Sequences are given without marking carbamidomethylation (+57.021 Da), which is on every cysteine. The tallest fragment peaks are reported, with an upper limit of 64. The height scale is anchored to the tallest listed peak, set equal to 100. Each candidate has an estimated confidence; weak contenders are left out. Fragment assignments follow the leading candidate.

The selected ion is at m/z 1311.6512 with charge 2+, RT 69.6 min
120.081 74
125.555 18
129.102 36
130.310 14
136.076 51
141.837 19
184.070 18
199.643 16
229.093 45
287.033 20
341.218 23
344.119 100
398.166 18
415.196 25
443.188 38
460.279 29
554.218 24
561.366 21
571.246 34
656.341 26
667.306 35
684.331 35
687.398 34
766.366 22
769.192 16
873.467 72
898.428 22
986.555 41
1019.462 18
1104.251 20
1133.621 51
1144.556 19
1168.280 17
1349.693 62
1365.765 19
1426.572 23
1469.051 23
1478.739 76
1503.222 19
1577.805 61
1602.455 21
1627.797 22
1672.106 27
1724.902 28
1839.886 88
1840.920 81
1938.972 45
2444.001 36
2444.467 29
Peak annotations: 460.28 is y4; 687.40 is y6; 873.47 is y8; 986.56 is y9; 1133.62 is y10; 1349.69 is y12; 1478.74 is y13; 1577.81 is y14; 1839.89 is y16; 1938.97 is y17; 229.09 is b2; 344.12 is b3; 443.19 is b4; 571.25 is b5; 684.33 is b6; 898.43 is b8; 1144.56 is b10; 129.10 is y1-H2O; 554.22 is b5-NH3; 667.31 is b6-NH3; 766.37 is b7-NH3; 415.20 is a4; 341.22 is internal VQL; 120.08 is Imm-F
Best match: NNDVQLVDFVESEFLGEQVEAIK
Probability: 99%
Modifications: none | Matched intensity: 64% | Observed mass: 2621.288 Da | Order not shown by the fragments: S12-E13, G16-E17, Q18-V19, E20-K23

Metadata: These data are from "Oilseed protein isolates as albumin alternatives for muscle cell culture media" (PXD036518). Sample details: organism: Brassica napus; material: rapeseed protein isolate; extract: alkaline extraction, acid precipitation, soluble at pH 7.2, ultrafiltration 3 kDa. Digestion was done with trypsin. Spectra were acquired by HCD fragmentation; the instrument was Orbitrap Exploris 480.